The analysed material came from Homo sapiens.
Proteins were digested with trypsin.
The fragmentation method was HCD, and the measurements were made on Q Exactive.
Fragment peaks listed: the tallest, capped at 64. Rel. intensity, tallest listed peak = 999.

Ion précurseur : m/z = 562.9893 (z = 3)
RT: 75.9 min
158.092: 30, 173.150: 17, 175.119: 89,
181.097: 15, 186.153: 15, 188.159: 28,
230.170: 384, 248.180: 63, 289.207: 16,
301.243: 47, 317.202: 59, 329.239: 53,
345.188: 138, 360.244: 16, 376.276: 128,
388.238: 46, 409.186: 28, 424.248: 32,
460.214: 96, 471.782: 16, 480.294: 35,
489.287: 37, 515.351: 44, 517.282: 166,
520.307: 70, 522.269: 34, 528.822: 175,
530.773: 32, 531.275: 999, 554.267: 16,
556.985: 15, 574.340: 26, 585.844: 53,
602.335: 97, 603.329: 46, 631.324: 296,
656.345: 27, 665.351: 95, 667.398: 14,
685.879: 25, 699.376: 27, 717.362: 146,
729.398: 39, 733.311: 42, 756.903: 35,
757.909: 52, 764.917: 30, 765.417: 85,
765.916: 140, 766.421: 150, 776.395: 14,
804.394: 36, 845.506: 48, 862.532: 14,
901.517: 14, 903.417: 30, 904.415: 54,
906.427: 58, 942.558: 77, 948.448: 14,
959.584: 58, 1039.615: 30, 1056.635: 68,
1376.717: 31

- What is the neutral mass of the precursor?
  First m/z − 1.00728, then × 3: 1685.946 Da.

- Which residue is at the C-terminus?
  That is lysine (K).

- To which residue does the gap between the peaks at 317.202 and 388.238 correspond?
  Gap: 71.036 | Match: alanine (A) | Residue mass: 71.037

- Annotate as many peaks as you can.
  376.276 y1
862.532 y6
959.584 y7
480.294 y7^2
1056.635 y8
528.822 y8^2
585.844 y9^2
685.879 y11^2
317.202 b1
388.238 b2
517.282 b3
631.324 b4
656.345 b11^2
515.351 y2-17
845.506 y6-17
942.558 y7-17
471.782 y7-17^2
1039.615 y8-17
520.307 y8-17^2
289.207 a1
360.244 a2
489.287 a3
603.329 a4
556.985 prec-18^3
230.170 cleaved tag

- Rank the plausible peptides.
  [TMT6plex]-SAENPPSGSVRK[TMT6plex]
Match probability: 99%
Close rivals: none in contention